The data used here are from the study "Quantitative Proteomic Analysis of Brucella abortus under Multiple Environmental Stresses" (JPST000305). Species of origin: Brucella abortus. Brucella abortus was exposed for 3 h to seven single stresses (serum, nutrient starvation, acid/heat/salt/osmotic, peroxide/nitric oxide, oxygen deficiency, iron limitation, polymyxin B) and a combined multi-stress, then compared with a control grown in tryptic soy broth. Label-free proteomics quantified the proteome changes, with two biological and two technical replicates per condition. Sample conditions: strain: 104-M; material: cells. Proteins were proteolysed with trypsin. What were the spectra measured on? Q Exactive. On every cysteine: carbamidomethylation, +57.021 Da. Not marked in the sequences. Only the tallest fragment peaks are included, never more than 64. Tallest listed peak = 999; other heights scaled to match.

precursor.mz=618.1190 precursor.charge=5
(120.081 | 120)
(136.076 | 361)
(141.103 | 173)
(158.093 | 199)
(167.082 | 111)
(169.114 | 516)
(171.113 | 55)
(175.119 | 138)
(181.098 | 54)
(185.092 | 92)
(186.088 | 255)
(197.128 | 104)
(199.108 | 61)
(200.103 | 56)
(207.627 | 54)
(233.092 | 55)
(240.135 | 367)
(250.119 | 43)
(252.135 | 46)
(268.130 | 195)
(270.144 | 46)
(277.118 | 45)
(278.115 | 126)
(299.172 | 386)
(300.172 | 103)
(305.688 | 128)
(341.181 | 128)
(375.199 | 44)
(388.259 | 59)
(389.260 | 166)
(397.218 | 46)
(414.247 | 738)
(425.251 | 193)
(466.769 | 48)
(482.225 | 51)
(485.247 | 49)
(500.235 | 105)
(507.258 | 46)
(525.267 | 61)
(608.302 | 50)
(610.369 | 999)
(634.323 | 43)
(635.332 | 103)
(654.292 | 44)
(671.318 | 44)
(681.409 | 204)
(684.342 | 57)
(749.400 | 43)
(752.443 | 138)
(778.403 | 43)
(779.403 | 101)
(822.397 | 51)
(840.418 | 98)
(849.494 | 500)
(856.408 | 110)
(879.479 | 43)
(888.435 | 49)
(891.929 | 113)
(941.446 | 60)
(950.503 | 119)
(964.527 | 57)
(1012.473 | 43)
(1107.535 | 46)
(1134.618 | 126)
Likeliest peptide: NAIWGEAQAATPTAETPAATPSTPAAPVPAAR - 90%
Modified residues: none; Calculated mass: 3085.5469 Da; Intensity explained: 65%; Backbone bonds with an ion: 13 of 31; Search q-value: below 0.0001; Source protein: DUF3597 domain-containing protein (BruAb2_0856, Q577D7); Location: 9-40; Organism: Brucella abortus; Order taken from the database: N1-A2, G5-E6, A7-A9, T11-T20, P21-T23, P27-V28, P29-A31
Ion assignments:
(120.081 | 120) ?
(136.076 | 361) ?
(141.103 | 173) ?
(158.093 | 199) a2
(167.082 | 111) internal-PS-H2O
(169.114 | 516) ?
(171.113 | 55) internal-TP-CO
(175.119 | 138) y1
(181.098 | 54) internal-TP-H2O
(185.092 | 92) internal-PS
(186.088 | 255) b2
(197.128 | 104) internal-PV
(199.108 | 61) internal-TP
(200.103 | 56) internal-AQ
(207.627 | 54) y4++
(233.092 | 55) ?
(240.135 | 367) internal-PAA
(250.119 | 43) ?
(252.135 | 46) internal-ATP-H2O
(268.130 | 195) ?
(270.144 | 46) internal-ATP
(277.118 | 45) ?
(278.115 | 126) ?
(299.172 | 386) b3
(300.172 | 103) y3-NH3
(305.688 | 128) y6++
(341.181 | 128) internal-AATP
(375.199 | 44) ?
(388.259 | 59) ?
(389.260 | 166) ?
(397.218 | 46) y4-NH3
(414.247 | 738) y4
(425.251 | 193) y9++
(466.769 | 48) y10-H2O++
(482.225 | 51) ?
(485.247 | 49) b4
(500.235 | 105) internal-PTAET
(507.258 | 46) ?
(525.267 | 61) internal-PAATPS
(608.302 | 50) ?
(610.369 | 999) y6
(634.323 | 43) ?
(635.332 | 103) ?
(654.292 | 44) b6-NH3
(671.318 | 44) b6
(681.409 | 204) y7
(684.342 | 57) ?
(749.400 | 43) ?
(752.443 | 138) y8
(778.403 | 43) ?
(779.403 | 101) ?
(822.397 | 51) ?
(840.418 | 98) ?
(849.494 | 500) y9
(856.408 | 110) ?
(879.479 | 43) ?
(888.435 | 49) ?
(891.929 | 113) ?
(941.446 | 60) b9
(950.503 | 119) ?
(964.527 | 57) ?
(1012.473 | 43) b10
(1107.535 | 46) ?
(1134.618 | 126) y12